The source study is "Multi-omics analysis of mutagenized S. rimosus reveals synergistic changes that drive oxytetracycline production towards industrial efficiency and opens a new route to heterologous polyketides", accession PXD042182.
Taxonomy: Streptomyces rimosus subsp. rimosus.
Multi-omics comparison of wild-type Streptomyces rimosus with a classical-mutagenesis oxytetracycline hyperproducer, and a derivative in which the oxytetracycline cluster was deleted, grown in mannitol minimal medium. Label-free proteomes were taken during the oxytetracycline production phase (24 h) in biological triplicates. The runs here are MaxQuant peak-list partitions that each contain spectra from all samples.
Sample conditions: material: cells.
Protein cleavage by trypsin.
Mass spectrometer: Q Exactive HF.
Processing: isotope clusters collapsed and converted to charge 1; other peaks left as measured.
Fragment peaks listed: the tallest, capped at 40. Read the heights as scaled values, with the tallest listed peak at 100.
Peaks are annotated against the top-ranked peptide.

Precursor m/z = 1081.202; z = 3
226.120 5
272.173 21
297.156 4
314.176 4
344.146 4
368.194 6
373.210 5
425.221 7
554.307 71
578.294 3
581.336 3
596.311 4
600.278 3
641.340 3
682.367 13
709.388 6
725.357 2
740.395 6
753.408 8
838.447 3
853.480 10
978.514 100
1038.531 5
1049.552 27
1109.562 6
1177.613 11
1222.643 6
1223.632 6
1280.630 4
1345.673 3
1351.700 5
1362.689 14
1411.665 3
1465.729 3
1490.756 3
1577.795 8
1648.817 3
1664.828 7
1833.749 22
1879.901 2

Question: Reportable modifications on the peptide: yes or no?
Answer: No reportable modification.

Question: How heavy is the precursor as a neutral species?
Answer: Evaluating 3 × (m/z − 1.00728) gives 3240.584 Da.

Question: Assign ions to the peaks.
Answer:
ion	m/z
y2 +PR	272.173
y5 +PGQ	554.307
y6 +Q	682.367
y7 +A	753.408
y9 +PQ	978.514
y10 +A	1049.552
y11 +Q	1177.613
y13 +GQ	1362.689
y14 +Q	1490.756
y15 +S	1577.795
y16 +A	1648.817
b3 +AEL	314.176
b7	596.311
b11	1038.531
b12 +A	1109.562
b13 +I	1222.643
b14 +E	1351.700
b16 +GG	1465.729
b18 +QA	1664.828
b20 +SQ	1879.901
b27 2+	1280.630
y13-NH3	1345.673
b7-H2O	578.294
internal PQ	226.120
internal QAP	297.156
internal APQA	368.194

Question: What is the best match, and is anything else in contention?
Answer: AELAGPGADKQAIEGGQASQGQQAPQAQPGQPR - confident

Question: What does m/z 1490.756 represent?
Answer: The peak at m/z 1490.756 belongs to y14, i.e. the last 14 residues (QGQQAPQAQPGQPR), charge 1+.

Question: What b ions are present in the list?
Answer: b3, b7, b11, b12, b13, b14, b16, b18, b20 and b27.